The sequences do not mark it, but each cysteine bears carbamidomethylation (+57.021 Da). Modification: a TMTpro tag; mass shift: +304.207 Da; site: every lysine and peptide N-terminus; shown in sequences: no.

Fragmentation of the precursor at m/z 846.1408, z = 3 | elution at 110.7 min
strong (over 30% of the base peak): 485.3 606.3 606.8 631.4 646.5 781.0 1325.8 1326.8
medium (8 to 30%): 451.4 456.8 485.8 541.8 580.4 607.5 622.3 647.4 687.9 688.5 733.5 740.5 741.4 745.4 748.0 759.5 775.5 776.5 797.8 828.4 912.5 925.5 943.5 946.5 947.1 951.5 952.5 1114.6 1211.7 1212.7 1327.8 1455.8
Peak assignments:
688.5  y5
759.5  y6
943.5  y8
1325.8  y12
946.5  y17++
631.4  y17+++
646.5  b3
775.5  b4
912.5  b5
456.8  b5++
485.3  b6++
541.8  b7++
1211.7  b8
606.3  b8++
748.0  b11++
797.8  b12++
951.5  b6-H2O
925.5  b15++ or y8-H2O
647.4  b3 isotope
1212.7  b8 isotope
Peptide: LLDEHGLEPGEVALAWLLTR 99%
PTMs: only the fixed ones
Formula: C110[13C]7H187N27[15N]2O33
Precursor mass error: -0.6 ppm
Backbone bonds with an ion: 10 of 19
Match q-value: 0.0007
From protein: L-fuco-beta-pyranose dehydrogenase (KY5_3612, A0A291QA16)
Residues: 260-279
Neutral mass: 2535.401 Da

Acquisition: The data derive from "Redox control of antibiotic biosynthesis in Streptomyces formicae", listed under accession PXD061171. The sample under study is from Streptomyces formicae. The proteins underwent trypsin digestion. The instrument in this experiment was Orbitrap Eclipse; ions were fragmented by CID. Low-resolution MS/MS; allow 0.5 m/z on fragment masses.